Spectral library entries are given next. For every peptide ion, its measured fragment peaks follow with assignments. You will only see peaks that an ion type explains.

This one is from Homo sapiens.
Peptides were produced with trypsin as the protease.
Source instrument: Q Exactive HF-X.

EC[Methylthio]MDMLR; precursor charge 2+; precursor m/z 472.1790
104.053 961 Imm-M
175.118 890 y1
288.201 458 y2
419.241 715 y3
534.268 999 y4
665.309 326 y5
ID confidence: 98%